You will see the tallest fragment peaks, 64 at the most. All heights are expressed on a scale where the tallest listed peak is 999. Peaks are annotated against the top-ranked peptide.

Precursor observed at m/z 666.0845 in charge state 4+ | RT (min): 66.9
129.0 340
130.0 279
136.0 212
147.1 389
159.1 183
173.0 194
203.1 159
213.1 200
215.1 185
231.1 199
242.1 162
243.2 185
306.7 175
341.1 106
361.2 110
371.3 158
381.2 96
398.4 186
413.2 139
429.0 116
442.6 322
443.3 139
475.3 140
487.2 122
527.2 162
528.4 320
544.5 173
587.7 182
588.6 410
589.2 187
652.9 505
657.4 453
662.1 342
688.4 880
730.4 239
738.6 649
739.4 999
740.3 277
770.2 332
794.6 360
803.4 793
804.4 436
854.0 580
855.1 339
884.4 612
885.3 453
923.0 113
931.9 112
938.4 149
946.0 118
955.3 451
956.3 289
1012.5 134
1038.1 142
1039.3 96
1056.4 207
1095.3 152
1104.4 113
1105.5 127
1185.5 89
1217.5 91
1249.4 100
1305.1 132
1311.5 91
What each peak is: 147.1 y1, 361.2 y3, 475.3 y4, 1104.4 y9, 588.6 y10²⁺, 652.9 y11²⁺, 688.4 y12²⁺, 738.6 y13²⁺, 803.4 y14²⁺, 854.0 y15²⁺, 242.1 b2, 527.2 b4, 884.4 b7, 442.6 b7²⁺, 955.3 b8, 1056.4 b9, 1185.5 b10, 129.0 y1-H2O, 243.2 y2-NH3, 381.2 b3-NH3, 956.3 b8 isotope
Possible identities:
1. LQRELEDATETAEAMNREVNTLK (99%)
Mods: none | Formula: C109H185N33O42S | Error: +0.5 ppm | Matched intensity: 44% | Cleavages seen: 13 of 22 | Species: Xenopus laevis | Order not shown by the fragments: L1-Q2, R3-E4, L5-D7, M15-V19, T21-L22

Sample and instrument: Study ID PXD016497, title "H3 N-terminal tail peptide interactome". Sample origin: Xenopus laevis. The sample: material: egg extract; extract: biotinylated H3.3 N-terminal tail peptide pull-down, streptavidin beads. Proteins were digested with trypsin. Instrument and fragmentation method: Orbitrap Fusion, HCD. Fragment masses are of low resolution, good to about 0.5 m/z.